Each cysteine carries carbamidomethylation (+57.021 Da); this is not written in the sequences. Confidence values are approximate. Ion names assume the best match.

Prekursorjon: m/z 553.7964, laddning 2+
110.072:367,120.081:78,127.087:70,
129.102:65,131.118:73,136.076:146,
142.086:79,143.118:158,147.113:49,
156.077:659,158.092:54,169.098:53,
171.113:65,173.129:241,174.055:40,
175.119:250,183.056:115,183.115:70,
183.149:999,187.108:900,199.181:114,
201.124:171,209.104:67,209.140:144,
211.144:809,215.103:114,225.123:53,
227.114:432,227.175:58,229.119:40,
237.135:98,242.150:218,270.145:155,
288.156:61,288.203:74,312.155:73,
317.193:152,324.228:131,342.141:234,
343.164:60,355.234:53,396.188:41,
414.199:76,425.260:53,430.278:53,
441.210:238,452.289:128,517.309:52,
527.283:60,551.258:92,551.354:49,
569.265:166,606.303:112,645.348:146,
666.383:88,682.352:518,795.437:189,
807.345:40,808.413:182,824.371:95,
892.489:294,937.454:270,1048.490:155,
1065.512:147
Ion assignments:
156.08: y1 +H
227.11: y2 +A
342.14: y3 +D
441.21: y4 +V
569.27: y5 +Q
682.35: y6 +I
795.44: y7 +L
892.49: y8 +P
215.10: b2 +DV
312.16: b3 +P
666.38: b6 +LIQ
209.10: y2-18
551.26: y5-18
187.11: a2
324.23: internal-PLI
343.16: internal-QVD
355.23: internal-LIQ
414.20: internal-QVDA
452.29: internal-PLIQ
551.35: internal-PLIQV
110.07: immonium H
Match: DVPLIQVDAH
Match confidence: very strong
Cleavages seen: 8 of 9
Order taken from the database: D1-V2

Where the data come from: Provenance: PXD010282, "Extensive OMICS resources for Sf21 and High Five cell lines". Organisms in this study: Spodoptera frugiperda and Trichoplusia ni. Experimental condition: strain: Sf21; material: cells; extract: tryptic peptides, high pH reversed-phase prefractionated; method: MaxQuant Andromeda peak list, HCD FTMS. Proteolysis: trypsin. Where isotope peaks gave a fragment's charge, it was converted to its singly charged m/z.